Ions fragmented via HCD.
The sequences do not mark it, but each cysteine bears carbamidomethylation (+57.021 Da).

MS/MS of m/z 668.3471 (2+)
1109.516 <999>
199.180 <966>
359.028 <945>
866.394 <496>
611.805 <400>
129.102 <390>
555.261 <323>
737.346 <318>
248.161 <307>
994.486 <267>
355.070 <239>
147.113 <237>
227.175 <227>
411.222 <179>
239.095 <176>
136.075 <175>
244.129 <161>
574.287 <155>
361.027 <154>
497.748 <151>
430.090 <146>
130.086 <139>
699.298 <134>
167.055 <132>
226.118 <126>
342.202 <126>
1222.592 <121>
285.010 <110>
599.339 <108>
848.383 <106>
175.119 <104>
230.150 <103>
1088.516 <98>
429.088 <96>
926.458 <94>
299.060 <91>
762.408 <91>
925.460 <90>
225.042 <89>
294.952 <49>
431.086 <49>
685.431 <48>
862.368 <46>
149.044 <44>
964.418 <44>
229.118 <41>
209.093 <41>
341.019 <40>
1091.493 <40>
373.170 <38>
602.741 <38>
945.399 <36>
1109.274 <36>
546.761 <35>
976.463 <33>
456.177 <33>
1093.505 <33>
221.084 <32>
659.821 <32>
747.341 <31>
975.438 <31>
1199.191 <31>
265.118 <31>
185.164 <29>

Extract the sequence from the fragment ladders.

Precursor record: m/z 668.3471 | charge 2+ | neutral mass 1334.680 Da.

y ions in order from the C-terminus, measured from water plus a proton (19.018):
y1 147.113: +128.095 = K
y2 248.161: +101.048 = T
y3 411.222: +163.061 = Y
y4 574.287: +163.065 = Y
y5 737.346: +163.059 = Y
y6 866.394: +129.048 = E
y7 994.486: +128.092 = K
y8 1109.516: +115.030 = D
y9 1222.592: +113.076 = L/I
The whole peptide (MH+) lies 113.09 above the last y ion, matching L/I

In the b series, reading runs from the N-terminus and begins at a proton (1.007):
b2 227.175: +226.168 = possibly L/I + L/I
b3 342.202: +115.027 = D
b5 599.339: +257.137 = tentatively E + K, or R + T, order unknown
b6 762.408: +163.069 = Y
b7 925.460: +163.052 = Y
What remains between the final b ion and the whole peptide (MH+, less water)? 392.22 = a stretch of undetermined residues

The matched peptide is IIDKEYYYTK, calculated mass 1334.676 Da. Note that the steps do not separate L from I.

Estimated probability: 99%
Ions assigned:
  147.113 y_1
  248.161 y_2
  411.222 y_3
  574.287 y_4
  737.346 y_5
  866.394 y_6
  994.486 y_7
  497.748 y_7^2+
  1109.516 y_8
  555.261 y_8^2+
  1222.592 y_9
  611.805 y_9^2+
  227.175 b_2
  342.202 b_3
  599.339 b_5
  762.408 b_6
  925.460 b_7
  129.102 y_1-18
  130.086 y_1-17
  230.150 y_2-18
  848.383 y_6-18
  1091.493 y_8-18
  199.180 a_2
  229.118 internal-ID
  244.129 internal-DK
  265.118 internal-YT
  373.170 internal-DKE
  456.177 internal-EYY
  136.075 imm Y
  926.458 b_7 13C